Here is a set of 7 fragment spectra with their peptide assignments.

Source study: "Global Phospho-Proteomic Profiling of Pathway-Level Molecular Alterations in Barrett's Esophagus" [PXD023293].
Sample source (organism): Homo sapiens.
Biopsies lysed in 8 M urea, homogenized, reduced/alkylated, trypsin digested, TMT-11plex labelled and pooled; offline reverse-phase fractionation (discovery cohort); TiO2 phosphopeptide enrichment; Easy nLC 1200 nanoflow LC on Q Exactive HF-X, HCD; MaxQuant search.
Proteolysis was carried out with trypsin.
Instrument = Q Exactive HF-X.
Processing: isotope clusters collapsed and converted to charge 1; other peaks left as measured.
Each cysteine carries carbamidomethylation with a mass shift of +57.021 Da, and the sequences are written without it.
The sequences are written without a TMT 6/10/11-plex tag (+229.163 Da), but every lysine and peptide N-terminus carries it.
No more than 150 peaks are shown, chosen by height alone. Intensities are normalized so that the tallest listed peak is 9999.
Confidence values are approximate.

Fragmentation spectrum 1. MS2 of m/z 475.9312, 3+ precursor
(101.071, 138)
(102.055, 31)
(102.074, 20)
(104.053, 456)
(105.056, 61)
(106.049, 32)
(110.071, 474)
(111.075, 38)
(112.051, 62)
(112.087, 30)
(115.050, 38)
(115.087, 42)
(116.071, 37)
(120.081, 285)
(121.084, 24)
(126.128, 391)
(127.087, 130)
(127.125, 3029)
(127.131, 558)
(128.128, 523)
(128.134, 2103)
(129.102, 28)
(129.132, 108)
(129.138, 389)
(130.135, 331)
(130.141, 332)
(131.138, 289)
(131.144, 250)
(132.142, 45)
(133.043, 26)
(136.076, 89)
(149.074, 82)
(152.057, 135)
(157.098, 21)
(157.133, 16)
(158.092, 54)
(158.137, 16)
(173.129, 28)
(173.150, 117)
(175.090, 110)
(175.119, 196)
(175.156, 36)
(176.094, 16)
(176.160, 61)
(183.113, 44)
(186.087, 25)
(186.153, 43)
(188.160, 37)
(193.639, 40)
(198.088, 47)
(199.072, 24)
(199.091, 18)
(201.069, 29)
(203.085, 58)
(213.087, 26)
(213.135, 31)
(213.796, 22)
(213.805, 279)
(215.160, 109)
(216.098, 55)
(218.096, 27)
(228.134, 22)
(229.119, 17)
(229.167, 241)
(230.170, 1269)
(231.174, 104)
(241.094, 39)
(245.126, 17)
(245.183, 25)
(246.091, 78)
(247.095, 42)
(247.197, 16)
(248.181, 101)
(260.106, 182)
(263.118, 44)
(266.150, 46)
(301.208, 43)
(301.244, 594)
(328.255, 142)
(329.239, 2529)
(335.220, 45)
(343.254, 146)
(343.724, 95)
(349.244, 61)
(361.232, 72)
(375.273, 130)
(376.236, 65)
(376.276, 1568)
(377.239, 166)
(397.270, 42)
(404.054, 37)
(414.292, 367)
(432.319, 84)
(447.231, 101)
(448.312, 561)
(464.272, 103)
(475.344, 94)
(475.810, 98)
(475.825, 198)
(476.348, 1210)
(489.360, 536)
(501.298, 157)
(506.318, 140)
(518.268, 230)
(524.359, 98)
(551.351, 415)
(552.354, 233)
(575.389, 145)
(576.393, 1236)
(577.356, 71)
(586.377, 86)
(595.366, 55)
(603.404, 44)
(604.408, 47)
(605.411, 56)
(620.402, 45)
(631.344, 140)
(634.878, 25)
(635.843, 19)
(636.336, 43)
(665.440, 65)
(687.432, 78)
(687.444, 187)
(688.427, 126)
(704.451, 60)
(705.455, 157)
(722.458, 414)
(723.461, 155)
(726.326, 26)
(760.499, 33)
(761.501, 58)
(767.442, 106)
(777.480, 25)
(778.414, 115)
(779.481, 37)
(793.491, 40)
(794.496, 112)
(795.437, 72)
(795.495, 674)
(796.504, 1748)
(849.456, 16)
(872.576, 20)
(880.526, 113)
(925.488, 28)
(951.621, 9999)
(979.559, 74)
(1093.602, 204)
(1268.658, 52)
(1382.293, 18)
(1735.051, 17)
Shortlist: {"RDFFLANASR": 0.90}
Annotation: 175.119 -> y1 | 447.231 -> y4 | 518.268 -> y5 | 778.414 -> y7 | 925.488 -> y8 | 193.639 -> b1^2 | 501.298 -> b2 | 795.437 -> b4 | 979.559 -> b6 | 1093.602 -> b7 | 158.092 -> y1-NH3 | 245.126 -> y2-NH3 | 767.442 -> a4 | 112.087 -> imm R-NH3 | 120.081 -> imm F | 230.170 -> tag ion | 126.128 -> tag reporter | 127.125 -> tag reporter | 127.131 -> tag reporter | 128.128 -> tag reporter | 128.134 -> tag reporter | 129.132 -> tag reporter | 129.138 -> tag reporter | 130.135 -> tag reporter | 130.141 -> tag reporter | 131.138 -> tag reporter | 131.144 -> tag reporter | 121.084 -> imm F isotope | 132.142 -> tag reporter isotope | 231.174 -> tag ion isotope

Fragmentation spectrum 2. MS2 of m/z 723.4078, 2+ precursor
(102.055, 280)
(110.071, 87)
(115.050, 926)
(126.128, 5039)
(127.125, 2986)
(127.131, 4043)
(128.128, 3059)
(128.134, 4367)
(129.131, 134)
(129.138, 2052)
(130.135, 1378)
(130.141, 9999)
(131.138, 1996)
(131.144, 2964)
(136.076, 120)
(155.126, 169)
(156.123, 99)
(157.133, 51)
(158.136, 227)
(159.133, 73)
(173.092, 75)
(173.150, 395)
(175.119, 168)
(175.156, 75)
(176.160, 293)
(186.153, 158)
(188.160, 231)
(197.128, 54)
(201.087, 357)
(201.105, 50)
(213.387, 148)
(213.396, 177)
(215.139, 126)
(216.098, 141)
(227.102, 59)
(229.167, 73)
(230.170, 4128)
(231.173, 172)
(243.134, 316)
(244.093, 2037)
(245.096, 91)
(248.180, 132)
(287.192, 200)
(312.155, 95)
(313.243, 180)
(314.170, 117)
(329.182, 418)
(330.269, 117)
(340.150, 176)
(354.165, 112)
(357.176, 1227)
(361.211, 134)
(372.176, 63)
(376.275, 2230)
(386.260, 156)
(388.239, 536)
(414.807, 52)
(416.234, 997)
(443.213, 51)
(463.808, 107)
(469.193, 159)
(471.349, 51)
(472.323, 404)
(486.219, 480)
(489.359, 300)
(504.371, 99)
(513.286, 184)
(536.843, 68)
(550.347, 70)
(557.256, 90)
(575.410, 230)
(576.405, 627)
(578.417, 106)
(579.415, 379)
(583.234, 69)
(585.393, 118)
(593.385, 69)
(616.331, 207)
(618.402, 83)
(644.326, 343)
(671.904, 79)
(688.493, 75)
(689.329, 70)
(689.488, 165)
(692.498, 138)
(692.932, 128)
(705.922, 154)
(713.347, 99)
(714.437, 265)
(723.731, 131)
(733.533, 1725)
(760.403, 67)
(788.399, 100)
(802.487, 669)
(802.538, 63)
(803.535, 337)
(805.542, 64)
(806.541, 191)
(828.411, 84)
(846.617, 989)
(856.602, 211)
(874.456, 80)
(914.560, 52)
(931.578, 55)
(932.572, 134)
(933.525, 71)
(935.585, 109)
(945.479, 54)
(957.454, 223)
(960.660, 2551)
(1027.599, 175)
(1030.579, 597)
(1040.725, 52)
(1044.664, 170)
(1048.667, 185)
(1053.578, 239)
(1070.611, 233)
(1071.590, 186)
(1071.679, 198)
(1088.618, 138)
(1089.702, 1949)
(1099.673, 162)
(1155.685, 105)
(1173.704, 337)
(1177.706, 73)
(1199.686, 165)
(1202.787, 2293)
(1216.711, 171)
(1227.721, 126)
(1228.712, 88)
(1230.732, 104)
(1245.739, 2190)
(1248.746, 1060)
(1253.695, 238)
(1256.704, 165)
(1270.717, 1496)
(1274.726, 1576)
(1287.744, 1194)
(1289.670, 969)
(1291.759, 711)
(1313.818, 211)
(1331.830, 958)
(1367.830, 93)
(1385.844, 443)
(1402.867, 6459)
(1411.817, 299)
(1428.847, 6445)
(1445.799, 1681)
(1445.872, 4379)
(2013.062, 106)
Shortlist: {"GEPMPSELK": 0.90}
Annotation: 376.275 -> y1 | 489.359 -> y2 | 618.402 -> y3 | 802.487 -> y5 | 933.525 -> y6 | 1030.579 -> y7 | 287.192 -> b1 | 416.234 -> b2 | 513.286 -> b3 | 644.326 -> b4 | 828.411 -> b6 | 957.454 -> b7 | 471.349 -> y2-H2O | 388.239 -> a2 | 616.331 -> a4 | 1445.799 -> p | 102.055 -> imm E | 230.170 -> tag ion | 126.128 -> tag reporter | 127.125 -> tag reporter | 127.131 -> tag reporter | 128.128 -> tag reporter | 128.134 -> tag reporter | 129.131 -> tag reporter | 129.138 -> tag reporter | 130.135 -> tag reporter | 130.141 -> tag reporter | 131.138 -> tag reporter | 131.144 -> tag reporter | 231.173 -> tag ion isotope

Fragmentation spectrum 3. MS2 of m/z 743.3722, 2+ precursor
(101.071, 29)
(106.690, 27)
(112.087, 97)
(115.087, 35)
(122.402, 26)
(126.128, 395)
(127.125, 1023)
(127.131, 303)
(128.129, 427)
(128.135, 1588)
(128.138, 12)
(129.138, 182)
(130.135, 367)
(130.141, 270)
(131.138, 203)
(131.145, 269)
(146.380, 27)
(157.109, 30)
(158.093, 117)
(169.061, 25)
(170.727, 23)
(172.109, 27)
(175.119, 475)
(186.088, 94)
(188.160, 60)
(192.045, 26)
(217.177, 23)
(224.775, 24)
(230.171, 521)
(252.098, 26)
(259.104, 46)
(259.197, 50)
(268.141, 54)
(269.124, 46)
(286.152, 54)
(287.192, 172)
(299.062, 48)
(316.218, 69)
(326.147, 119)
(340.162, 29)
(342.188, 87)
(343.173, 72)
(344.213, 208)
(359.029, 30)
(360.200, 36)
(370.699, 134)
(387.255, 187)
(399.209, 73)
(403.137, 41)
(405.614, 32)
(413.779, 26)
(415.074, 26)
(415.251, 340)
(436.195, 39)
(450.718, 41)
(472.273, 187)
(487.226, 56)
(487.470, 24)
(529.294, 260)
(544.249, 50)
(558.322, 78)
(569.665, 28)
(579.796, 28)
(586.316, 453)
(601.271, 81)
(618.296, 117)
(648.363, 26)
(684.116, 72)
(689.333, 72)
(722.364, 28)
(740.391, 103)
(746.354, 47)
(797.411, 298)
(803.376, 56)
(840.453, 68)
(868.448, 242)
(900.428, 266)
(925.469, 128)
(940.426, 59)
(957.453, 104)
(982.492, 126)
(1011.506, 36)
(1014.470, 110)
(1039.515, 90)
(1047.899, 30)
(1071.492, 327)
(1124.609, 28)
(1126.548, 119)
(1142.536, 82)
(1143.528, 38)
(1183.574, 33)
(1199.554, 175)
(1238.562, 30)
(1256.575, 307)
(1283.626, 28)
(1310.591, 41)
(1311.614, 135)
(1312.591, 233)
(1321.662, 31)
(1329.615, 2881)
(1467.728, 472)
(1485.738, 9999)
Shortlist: {"GGAGGGPGGAGGGSGQR": 0.99}
Annotation: 175.119 -> y1 | 360.200 -> y3 | 618.296 -> y7 | 689.333 -> y8 | 746.354 -> y9 | 803.376 -> y10 | 900.428 -> y11 | 450.718 -> y11^2 | 957.453 -> y12 | 1014.470 -> y13 | 1071.492 -> y14 | 1142.536 -> y15 | 1199.554 -> y16 | 287.192 -> b1 | 344.213 -> b2 | 415.251 -> b3 | 472.273 -> b4 | 529.294 -> b5 | 586.316 -> b6 | 740.391 -> b8 | 797.411 -> b9 | 868.448 -> b10 | 925.469 -> b11 | 982.492 -> b12 | 1039.515 -> b13 | 1126.548 -> b14 | 1183.574 -> b15 | 1311.614 -> b16 | 157.109 -> y1-H2O | 158.093 -> y1-NH3 | 286.152 -> y2-NH3 | 342.188 -> y3-H2O | 343.173 -> y3-NH3 | 487.226 -> y5-NH3 | 544.249 -> y6-NH3 | 601.271 -> y7-NH3 | 940.426 -> y12-NH3 | 259.197 -> a1 | 316.218 -> a2 | 387.255 -> a3 | 558.322 -> a6 | 840.453 -> a10 | 1283.626 -> a16 | 1485.738 -> p | 186.088 -> GAG internal | 259.104 -> GGGS internal | 269.124 -> GGGP internal | 340.162 -> PGGAG internal | 101.071 -> imm Q | 112.087 -> imm R-NH3 | 230.171 -> tag ion | 126.128 -> tag reporter | 127.125 -> tag reporter | 127.131 -> tag reporter | 128.129 -> tag reporter | 128.135 -> tag reporter | 128.138 -> tag reporter | 129.138 -> tag reporter | 130.135 -> tag reporter | 130.141 -> tag reporter | 131.138 -> tag reporter | 131.145 -> tag reporter

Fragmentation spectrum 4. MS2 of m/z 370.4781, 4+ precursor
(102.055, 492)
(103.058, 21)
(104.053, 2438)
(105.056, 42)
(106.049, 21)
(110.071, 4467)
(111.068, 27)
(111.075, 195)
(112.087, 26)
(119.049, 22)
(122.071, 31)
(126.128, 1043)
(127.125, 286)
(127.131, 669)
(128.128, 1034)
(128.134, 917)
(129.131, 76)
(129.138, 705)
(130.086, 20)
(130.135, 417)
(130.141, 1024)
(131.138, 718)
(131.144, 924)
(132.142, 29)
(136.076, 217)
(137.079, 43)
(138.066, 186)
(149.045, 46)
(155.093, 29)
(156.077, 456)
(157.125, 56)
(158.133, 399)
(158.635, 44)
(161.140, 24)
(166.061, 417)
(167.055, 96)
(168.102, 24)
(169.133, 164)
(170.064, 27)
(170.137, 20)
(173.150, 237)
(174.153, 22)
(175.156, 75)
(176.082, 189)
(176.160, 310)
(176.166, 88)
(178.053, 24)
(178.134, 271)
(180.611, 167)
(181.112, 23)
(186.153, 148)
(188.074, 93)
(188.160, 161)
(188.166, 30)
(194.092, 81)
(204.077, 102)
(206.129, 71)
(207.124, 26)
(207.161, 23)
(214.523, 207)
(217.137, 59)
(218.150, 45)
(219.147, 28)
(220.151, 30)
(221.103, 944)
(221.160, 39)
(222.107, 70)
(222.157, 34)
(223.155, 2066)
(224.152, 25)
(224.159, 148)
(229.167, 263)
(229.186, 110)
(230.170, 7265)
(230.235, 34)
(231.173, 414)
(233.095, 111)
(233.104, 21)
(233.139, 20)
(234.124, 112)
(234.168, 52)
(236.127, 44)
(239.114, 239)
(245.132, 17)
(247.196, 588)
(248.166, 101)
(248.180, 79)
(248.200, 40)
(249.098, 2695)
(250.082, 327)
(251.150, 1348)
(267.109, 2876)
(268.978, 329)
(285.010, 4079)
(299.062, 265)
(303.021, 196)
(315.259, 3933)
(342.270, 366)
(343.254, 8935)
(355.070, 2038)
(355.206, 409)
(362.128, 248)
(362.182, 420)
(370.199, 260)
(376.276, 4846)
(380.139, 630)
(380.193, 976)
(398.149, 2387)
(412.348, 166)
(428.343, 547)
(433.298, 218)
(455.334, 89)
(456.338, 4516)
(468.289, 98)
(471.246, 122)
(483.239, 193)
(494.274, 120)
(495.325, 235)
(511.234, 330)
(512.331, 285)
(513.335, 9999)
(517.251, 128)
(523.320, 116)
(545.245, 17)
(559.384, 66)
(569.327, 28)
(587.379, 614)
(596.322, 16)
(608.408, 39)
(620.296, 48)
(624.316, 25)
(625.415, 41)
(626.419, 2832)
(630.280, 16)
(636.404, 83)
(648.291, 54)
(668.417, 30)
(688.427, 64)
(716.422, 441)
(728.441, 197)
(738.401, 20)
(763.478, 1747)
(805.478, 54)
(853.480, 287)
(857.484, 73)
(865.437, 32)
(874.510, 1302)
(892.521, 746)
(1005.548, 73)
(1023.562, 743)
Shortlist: {"ILMEHIHK": 0.99}
Annotation: 376.276 -> y1 | 513.335 -> y2 | 626.419 -> y3 | 763.478 -> y4 | 892.521 -> y5 | 1023.562 -> y6 | 343.254 -> b1 | 456.338 -> b2 | 587.379 -> b3 | 716.422 -> b4 | 853.480 -> b5 | 495.325 -> y2-H2O | 608.408 -> y3-H2O | 874.510 -> y5-H2O | 1005.548 -> y6-H2O | 315.259 -> a1 | 428.343 -> a2 | 559.384 -> a3 | 688.427 -> a4 | 217.137 -> LM-CO internal | 223.155 -> HI-CO internal | 239.114 -> EH-CO internal | 245.132 -> LM internal | 249.098 -> EH-H2O internal | 251.150 -> HI internal | 267.109 -> EH internal | 362.182 -> EHI-H2O internal | 380.139 -> MEH-H2O internal | 380.193 -> EHI internal | 398.149 -> MEH internal | 511.234 -> LMEH internal | 517.251 -> EHIH internal | 102.055 -> imm E | 104.053 -> imm M | 110.071 -> imm H | 230.170 -> tag ion | 126.128 -> tag reporter | 127.125 -> tag reporter | 127.131 -> tag reporter | 128.128 -> tag reporter | 128.134 -> tag reporter | 129.131 -> tag reporter | 129.138 -> tag reporter | 130.135 -> tag reporter | 130.141 -> tag reporter | 131.138 -> tag reporter | 131.144 -> tag reporter | 103.058 -> imm E isotope | 105.056 -> imm M isotope | 111.075 -> imm H isotope | 132.142 -> tag reporter isotope | 224.159 -> HI-CO internal isotope | 231.173 -> tag ion isotope

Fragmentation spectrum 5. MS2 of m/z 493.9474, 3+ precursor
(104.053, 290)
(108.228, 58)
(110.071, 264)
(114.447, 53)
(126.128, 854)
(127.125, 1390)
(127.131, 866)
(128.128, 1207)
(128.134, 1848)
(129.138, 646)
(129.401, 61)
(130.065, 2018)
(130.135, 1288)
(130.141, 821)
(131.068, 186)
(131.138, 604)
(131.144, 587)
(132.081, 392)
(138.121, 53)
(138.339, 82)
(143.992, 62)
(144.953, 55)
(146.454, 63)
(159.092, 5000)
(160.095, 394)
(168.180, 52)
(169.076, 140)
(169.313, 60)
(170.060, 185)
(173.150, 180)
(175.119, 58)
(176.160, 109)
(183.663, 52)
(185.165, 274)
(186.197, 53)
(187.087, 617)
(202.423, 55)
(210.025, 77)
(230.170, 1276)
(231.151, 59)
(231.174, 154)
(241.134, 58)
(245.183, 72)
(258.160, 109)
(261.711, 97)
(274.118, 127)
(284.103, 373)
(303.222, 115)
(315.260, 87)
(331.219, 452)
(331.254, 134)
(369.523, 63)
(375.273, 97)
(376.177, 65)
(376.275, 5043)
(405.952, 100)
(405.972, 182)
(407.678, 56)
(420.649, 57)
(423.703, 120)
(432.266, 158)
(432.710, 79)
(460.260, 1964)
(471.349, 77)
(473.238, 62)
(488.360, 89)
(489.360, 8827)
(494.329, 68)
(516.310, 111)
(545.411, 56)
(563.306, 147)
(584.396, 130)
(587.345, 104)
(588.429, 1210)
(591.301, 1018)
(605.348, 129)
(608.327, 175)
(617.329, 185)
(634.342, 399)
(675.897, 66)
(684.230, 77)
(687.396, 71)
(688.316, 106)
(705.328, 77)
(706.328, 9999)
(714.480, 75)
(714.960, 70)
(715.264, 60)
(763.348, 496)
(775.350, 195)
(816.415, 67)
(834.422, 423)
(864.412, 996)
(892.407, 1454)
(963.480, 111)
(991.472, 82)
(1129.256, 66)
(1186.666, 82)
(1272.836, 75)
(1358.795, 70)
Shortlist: {"TEMDWVLK": 0.99}
Annotation: 376.275 -> y1 | 489.360 -> y2 | 245.183 -> y2^2 | 588.429 -> y3 | 331.219 -> b1 | 460.260 -> b2 | 591.301 -> b3 | 706.328 -> b4 | 892.407 -> b5 | 991.472 -> b6 | 471.349 -> y2-H2O | 688.316 -> b4-H2O | 303.222 -> a1 | 432.266 -> a2 | 563.306 -> a3 | 864.412 -> a5 | 963.480 -> a6 | 104.053 -> imm M | 159.092 -> imm W | 230.170 -> tag ion | 126.128 -> tag reporter | 127.125 -> tag reporter | 127.131 -> tag reporter | 128.128 -> tag reporter | 128.134 -> tag reporter | 129.138 -> tag reporter | 130.135 -> tag reporter | 130.141 -> tag reporter | 131.138 -> tag reporter | 131.144 -> tag reporter | 160.095 -> imm W isotope | 231.174 -> tag ion isotope

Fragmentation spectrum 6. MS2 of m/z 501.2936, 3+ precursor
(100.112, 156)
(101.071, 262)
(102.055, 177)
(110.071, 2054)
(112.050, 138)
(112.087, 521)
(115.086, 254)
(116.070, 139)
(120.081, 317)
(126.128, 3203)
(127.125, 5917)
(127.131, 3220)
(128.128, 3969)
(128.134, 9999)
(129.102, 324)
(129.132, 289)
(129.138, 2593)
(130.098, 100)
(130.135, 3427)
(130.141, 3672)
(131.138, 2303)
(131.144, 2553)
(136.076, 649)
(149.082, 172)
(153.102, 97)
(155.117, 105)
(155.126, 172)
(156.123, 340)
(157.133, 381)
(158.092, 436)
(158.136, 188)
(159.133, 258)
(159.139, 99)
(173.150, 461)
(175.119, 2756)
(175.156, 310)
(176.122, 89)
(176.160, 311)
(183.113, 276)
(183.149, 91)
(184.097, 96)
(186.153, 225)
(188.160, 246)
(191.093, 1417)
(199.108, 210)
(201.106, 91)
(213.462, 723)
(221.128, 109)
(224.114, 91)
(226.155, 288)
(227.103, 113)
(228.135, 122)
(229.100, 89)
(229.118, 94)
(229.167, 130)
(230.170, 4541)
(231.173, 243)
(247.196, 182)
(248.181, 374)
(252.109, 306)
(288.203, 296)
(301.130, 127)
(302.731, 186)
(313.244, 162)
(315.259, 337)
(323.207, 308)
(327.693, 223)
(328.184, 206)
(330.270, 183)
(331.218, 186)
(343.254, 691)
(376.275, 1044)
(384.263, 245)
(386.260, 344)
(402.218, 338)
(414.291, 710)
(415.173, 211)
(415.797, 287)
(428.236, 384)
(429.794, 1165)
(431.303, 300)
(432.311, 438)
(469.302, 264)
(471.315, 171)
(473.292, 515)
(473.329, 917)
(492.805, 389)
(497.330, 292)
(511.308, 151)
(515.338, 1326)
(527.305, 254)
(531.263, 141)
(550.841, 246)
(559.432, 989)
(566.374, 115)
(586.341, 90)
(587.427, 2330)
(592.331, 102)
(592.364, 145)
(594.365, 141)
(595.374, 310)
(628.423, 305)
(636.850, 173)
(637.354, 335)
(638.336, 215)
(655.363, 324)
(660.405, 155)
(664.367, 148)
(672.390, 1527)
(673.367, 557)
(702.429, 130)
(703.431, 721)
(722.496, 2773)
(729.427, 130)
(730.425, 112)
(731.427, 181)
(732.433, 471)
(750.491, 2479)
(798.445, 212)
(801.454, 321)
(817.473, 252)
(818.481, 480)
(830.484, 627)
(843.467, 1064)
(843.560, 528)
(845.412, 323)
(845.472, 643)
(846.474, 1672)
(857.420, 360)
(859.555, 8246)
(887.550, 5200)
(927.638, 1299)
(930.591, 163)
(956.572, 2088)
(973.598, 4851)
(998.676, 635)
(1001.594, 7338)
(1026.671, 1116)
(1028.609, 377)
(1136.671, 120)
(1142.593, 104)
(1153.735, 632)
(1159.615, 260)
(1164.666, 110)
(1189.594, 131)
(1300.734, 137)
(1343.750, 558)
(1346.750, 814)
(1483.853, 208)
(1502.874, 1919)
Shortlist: {"LATLSDQVNRR": 0.90}
Annotation: 175.119 -> y1 | 331.218 -> y2 | 672.390 -> y5 | 1159.615 -> y10 | 343.254 -> b1 | 414.291 -> b2 | 515.338 -> b3 | 628.423 -> b4 | 830.484 -> b6 | 158.092 -> y1-NH3 | 428.236 -> y3-NH3 | 527.305 -> y4-NH3 | 655.363 -> y5-NH3 | 328.184 -> y5-NH3^2 | 857.420 -> y7-NH3 | 1142.593 -> y10-NH3 | 497.330 -> b3-H2O | 315.259 -> a1 | 101.071 -> imm Q | 112.087 -> imm R-NH3 | 230.170 -> tag ion | 126.128 -> tag reporter | 127.125 -> tag reporter | 127.131 -> tag reporter | 128.128 -> tag reporter | 128.134 -> tag reporter | 129.132 -> tag reporter | 129.138 -> tag reporter | 130.135 -> tag reporter | 130.141 -> tag reporter | 131.138 -> tag reporter | 131.144 -> tag reporter | 176.122 -> y1 isotope | 231.173 -> tag ion isotope

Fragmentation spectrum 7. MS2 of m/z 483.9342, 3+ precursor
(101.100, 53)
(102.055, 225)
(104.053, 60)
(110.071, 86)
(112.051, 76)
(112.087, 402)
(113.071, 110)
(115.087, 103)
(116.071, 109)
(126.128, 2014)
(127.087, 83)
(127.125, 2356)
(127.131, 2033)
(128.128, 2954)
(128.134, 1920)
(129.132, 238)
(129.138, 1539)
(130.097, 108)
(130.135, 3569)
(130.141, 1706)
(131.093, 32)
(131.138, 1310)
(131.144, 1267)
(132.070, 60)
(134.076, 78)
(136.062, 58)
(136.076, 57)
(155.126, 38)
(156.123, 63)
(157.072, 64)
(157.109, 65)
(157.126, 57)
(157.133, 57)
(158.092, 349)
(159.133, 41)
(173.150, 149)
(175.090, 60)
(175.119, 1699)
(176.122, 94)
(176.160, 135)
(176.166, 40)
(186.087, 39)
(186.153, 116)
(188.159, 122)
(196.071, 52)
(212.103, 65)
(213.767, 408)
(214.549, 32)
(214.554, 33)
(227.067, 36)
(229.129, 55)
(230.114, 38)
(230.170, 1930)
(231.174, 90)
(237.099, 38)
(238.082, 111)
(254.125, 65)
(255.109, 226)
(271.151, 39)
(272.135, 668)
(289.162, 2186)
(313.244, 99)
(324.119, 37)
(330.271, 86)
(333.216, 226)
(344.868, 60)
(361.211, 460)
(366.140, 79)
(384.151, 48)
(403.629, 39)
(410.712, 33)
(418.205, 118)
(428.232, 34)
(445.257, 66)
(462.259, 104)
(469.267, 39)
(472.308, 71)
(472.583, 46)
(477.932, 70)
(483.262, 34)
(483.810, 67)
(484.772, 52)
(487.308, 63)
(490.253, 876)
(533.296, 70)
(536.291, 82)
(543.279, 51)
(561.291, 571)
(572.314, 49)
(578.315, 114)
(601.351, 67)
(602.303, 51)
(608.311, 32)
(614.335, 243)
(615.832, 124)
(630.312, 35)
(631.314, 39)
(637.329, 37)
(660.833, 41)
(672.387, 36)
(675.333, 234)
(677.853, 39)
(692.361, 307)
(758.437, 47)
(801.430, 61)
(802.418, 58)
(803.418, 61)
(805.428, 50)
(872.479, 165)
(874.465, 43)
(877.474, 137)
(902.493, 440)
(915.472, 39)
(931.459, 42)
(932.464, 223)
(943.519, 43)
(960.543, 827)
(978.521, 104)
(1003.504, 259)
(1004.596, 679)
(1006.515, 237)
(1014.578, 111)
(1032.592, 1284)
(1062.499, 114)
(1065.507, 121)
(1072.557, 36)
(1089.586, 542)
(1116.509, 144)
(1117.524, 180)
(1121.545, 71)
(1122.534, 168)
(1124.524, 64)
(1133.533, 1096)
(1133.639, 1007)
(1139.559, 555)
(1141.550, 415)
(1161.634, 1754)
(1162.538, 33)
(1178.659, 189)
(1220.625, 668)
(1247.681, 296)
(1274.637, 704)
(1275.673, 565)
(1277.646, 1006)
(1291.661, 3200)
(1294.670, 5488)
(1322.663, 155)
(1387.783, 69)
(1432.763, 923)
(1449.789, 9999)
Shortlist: {"MEANKENR": 0.99}
Annotation: 175.119 -> y1 | 289.162 -> y2 | 418.205 -> y3 | 445.257 -> y5^2 | 960.543 -> y6 | 1089.586 -> y7 | 361.211 -> b1 | 490.253 -> b2 | 561.291 -> b3 | 675.333 -> b4 | 1032.592 -> b5 | 1161.634 -> b6 | 1275.673 -> b7 | 157.109 -> y1-H2O | 158.092 -> y1-NH3 | 271.151 -> y2-H2O | 272.135 -> y2-NH3 | 758.437 -> y4-NH3 | 872.479 -> y5-NH3 | 943.519 -> y6-NH3 | 1072.557 -> y7-NH3 | 536.291 -> y7-H2O^2 | 543.279 -> b3-H2O | 1014.578 -> b5-H2O | 572.314 -> b6-H2O^2 | 333.216 -> a1 | 462.259 -> a2 | 533.296 -> a3 | 1004.596 -> a5 | 1133.639 -> a6 | 1247.681 -> a7 | 477.932 -> p-H2O^3 | 1449.789 -> p | 601.351 -> NKE internal | 672.387 -> EANK internal | 102.055 -> imm E | 104.053 -> imm M | 112.087 -> imm R-NH3 | 230.170 -> tag ion | 126.128 -> tag reporter | 127.125 -> tag reporter | 127.131 -> tag reporter | 128.128 -> tag reporter | 128.134 -> tag reporter | 129.132 -> tag reporter | 129.138 -> tag reporter | 130.135 -> tag reporter | 130.141 -> tag reporter | 131.138 -> tag reporter | 131.144 -> tag reporter | 176.122 -> y1 isotope | 231.174 -> tag ion isotope